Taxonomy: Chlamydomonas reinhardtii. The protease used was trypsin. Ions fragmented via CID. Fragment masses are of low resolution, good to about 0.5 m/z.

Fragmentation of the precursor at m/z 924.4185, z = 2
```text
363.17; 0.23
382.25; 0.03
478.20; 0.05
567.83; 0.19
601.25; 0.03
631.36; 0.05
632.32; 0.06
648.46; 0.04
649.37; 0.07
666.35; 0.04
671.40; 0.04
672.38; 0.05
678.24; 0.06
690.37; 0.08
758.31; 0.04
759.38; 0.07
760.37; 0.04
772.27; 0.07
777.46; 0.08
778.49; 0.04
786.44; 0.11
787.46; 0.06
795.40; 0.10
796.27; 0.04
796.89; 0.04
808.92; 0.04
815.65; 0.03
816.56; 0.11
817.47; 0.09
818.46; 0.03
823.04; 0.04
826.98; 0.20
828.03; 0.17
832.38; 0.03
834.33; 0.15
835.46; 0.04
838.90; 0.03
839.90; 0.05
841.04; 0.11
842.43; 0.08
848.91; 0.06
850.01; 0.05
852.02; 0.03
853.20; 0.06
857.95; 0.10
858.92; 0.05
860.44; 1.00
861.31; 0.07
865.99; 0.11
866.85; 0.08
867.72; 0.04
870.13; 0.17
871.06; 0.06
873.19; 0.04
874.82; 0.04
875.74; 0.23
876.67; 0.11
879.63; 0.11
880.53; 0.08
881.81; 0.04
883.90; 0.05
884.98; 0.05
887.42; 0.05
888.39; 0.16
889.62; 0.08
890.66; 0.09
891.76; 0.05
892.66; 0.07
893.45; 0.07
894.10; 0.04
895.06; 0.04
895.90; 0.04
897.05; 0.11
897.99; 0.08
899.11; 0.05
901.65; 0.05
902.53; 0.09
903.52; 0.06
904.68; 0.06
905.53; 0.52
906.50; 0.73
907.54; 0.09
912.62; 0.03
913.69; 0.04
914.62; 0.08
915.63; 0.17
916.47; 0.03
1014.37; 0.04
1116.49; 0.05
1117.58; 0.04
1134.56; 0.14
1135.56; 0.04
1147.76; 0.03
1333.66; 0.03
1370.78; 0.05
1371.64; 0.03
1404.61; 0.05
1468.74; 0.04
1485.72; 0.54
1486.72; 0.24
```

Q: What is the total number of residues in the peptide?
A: A total of 19 residues.

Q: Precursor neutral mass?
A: 1846.822 Da, the result of (m/z minus 1.00728) times 2.

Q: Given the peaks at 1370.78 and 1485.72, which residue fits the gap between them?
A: The residue mass of aspartate (D) is 115.03, which matches the gap of 114.94.

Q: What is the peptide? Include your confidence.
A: AAAAAAATDANDRAEDMGR (prob. 99%)

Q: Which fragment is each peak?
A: 363.17 [y3], 478.20 [y4], 567.83 [y10 2+], 678.24 [y6], 834.33 [y7], 835.46 [y7 isotope], 915.63 [p-H2O 2+], 1014.37 [b12], 1116.49 [y10-H2O], 1134.56 [y10], 1135.56 [y10 isotope], 1333.66 [y12-NH3], 1370.78 [b15], 1371.64 [b15 isotope], 1404.61 [y13-NH3], 1468.74 [b16-NH3], 1485.72 [b16], 1486.72 [b16 isotope]

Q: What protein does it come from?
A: Uncharacterized protein (CHLRE_06g255100v5, A0A2K3DMB8), residues 484 to 502.

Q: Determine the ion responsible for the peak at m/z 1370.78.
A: m/z 1370.78, ion b15, the first 15 residues (AAAAAAATDANDRAE), charge 1+.

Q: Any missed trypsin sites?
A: It contains 1, located after R13.

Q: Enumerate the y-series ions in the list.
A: y3, y4, y6, y7 and y10.